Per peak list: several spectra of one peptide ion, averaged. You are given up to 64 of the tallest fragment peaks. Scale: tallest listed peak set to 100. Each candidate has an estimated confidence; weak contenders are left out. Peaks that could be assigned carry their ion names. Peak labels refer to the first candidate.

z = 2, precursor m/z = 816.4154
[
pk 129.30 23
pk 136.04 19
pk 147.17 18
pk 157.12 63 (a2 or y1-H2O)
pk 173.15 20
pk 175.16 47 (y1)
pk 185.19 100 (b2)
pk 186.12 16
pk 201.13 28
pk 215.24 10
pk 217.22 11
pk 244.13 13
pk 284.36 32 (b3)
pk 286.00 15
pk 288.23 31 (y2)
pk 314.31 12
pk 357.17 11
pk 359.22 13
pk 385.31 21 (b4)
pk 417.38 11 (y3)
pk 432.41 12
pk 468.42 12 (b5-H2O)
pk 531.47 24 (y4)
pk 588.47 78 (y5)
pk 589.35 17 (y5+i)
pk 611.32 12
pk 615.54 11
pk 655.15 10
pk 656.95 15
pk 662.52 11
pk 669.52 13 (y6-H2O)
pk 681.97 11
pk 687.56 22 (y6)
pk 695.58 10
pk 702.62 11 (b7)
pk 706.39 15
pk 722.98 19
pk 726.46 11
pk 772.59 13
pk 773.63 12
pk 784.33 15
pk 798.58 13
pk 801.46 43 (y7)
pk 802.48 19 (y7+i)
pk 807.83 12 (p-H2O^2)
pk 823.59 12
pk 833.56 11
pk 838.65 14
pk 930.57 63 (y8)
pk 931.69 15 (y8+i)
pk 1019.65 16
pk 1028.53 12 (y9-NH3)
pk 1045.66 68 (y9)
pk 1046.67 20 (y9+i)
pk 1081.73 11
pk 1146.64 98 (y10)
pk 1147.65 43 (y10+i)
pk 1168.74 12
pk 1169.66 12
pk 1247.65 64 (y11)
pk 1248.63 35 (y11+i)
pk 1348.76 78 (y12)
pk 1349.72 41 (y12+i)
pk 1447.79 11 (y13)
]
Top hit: ALVTTTDENVGNEIR [confident]
Mods: none
Formula: C67H114N20O27
Share of listed intensity explained: 69%
Backbone bonds with an ion: 13 of 14
Residues whose order the peaks leave open: A1-L2

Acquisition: The sample was taken from Zea mays. Ions fragmented via HCD. Fragments were measured at unit resolution, so match them within 0.5 m/z.